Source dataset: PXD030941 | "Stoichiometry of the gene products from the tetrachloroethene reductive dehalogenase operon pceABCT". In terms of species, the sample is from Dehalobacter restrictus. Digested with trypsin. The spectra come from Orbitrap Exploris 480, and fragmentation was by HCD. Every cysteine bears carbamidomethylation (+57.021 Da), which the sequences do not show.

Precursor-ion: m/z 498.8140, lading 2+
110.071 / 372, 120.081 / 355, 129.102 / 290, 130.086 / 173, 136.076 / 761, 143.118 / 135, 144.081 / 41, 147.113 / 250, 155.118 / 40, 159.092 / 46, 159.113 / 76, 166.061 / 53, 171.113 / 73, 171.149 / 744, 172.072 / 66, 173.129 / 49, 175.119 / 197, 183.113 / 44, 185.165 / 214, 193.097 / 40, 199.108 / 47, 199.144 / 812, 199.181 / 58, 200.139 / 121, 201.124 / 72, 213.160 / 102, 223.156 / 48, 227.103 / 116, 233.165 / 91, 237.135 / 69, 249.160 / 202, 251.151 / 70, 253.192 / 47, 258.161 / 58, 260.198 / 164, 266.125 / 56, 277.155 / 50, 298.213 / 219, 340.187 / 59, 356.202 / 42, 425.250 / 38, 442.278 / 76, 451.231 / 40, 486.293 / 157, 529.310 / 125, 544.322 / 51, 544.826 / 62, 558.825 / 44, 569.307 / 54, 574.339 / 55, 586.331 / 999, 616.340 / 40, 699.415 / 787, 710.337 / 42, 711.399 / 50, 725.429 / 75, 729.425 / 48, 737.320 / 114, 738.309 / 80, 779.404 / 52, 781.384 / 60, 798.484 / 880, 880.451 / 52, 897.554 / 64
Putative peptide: VVVLGSGPIR (very high)
Mass error: +0.7 ppm
Share of listed intensity explained: 52%
Protein: Carbamoyl phosphate synthase large chain (carB, A0A857DM20)
Organism: Dehalobacter restrictus
Neutral mass: 995.613 Da
Order not fixed by the main ion series: G7-I9
Fragment annotation:
m/z 175.12: y1
m/z 442.28: y4
m/z 529.31: y5
m/z 586.33: y6
m/z 699.42: y7
m/z 798.48: y8
m/z 897.55: y9
m/z 199.14: b2
m/z 298.21: b3
m/z 425.25: y4-NH3
m/z 569.31: y6-NH3
m/z 171.15: a2
m/z 143.12: int LG-CO
m/z 171.11: int LG
m/z 185.17: int VL-CO
m/z 213.16: int VL